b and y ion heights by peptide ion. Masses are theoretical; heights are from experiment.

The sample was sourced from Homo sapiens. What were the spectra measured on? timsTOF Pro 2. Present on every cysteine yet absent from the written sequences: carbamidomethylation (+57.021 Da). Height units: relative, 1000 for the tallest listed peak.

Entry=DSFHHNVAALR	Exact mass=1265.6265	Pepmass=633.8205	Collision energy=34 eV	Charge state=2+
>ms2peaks
359.240, int 401 = y3
430.277, int 190 = y4
487.194, int 639 = b4
529.346, int 377 = y5
624.253, int 389 = b5
643.389, int 972 = y6
738.295, int 421 = b6
780.448, int 1000 = y7
837.364, int 290 = b7
908.401, int 361 = b8
917.506, int 389 = y8
1064.575, int 599 = y9
1092.522, int 99 = b10

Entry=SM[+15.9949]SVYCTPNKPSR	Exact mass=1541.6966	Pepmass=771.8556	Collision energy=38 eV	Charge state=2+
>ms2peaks
322.107, int 807 = b3
359.204, int 573 = y3
421.175, int 839 = b4
698.394, int 839 = y6
799.442, int 758 = y7
959.473, int 1000 = y8
1122.536, int 798 = y9
1184.507, int 791 = b10
1308.636, int 823 = y11

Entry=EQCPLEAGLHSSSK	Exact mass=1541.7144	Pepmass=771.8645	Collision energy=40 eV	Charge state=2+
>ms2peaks
418.139, int 159 = b3
545.268, int 558 = y5
658.352, int 471 = y6
715.373, int 471 = y7
757.319, int 797 = b6
786.410, int 565 = y8
915.453, int 623 = y9
1028.537, int 1000 = y10
1125.590, int 420 = y11
1285.620, int 623 = y12

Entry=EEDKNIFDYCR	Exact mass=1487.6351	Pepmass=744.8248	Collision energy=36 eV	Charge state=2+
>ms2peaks
335.150, int 515 = y2
374.119, int 330 = b3
498.213, int 543 = y3
502.214, int 267 = b4
613.240, int 520 = y4
616.257, int 267 = b5
729.341, int 330 = b6
760.308, int 660 = y5
873.392, int 927 = y6
987.435, int 1000 = y7
991.437, int 330 = b8
1115.530, int 636 = y8
1230.557, int 155 = y9

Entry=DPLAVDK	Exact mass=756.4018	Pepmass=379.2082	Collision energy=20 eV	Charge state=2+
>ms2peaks
213.087, int 358 = b2
262.140, int 524 = y2
326.171, int 478 = b3
361.208, int 355 = y3
397.208, int 298 = b4
432.245, int 768 = y4
496.277, int 432 = b5
545.329, int 1000 = y5
611.304, int 358 = b6
642.382, int 716 = y6